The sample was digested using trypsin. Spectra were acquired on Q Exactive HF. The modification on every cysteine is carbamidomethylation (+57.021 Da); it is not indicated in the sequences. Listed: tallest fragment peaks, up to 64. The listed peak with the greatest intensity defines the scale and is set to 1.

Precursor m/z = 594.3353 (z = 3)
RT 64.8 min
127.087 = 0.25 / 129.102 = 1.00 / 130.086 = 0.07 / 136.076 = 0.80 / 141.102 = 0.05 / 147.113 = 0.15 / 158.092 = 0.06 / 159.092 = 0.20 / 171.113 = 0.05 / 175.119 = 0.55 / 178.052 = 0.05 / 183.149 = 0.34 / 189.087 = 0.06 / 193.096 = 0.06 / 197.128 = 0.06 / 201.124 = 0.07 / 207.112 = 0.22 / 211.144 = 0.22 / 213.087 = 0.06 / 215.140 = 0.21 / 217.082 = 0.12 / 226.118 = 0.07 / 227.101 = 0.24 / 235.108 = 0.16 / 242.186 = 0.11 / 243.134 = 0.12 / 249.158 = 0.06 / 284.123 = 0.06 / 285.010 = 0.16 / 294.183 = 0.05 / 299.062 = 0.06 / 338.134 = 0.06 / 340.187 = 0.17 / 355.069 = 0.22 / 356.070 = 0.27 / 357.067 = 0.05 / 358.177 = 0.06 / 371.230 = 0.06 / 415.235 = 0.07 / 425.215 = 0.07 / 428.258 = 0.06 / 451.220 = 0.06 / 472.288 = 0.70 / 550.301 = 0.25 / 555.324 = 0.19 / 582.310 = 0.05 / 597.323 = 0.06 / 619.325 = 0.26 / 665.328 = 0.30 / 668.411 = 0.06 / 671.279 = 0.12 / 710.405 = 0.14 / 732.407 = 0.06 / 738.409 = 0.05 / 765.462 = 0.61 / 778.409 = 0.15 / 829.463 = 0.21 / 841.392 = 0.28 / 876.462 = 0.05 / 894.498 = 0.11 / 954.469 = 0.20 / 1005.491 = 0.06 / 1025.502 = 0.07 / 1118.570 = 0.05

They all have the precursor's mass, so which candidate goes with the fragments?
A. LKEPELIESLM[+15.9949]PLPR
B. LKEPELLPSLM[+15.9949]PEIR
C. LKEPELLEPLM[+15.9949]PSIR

LKEPELLEPLM[+15.9949]PSIR, option C. Counting the matched b and y ions gives 7 for A, 5 for B and 10 for C.

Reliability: secure, 99%
Labelled peaks: y1-NH3 (158.092); y1 (175.119); b2 (242.186); int PEL (340.187); int PLM[+15.9949] (358.177); b3 (371.230); y7++ (415.235); y4 (472.288); y5-CH4SO (555.324); int PELLE (582.310); b5 (597.323); y5 (619.325); y6-CH4SO (668.411); b6 (710.405); y6 (732.407); y7-CH4SO (765.462); y7 (829.463)
Probable co-eluting peptide: SEEYKSAPLIDFVER, 3+, precursor 594.97. Ions: b2 (217.082); y4 (550.301); y5 (665.328); y6 (778.409); b9 (1005.491); b10 (1118.570)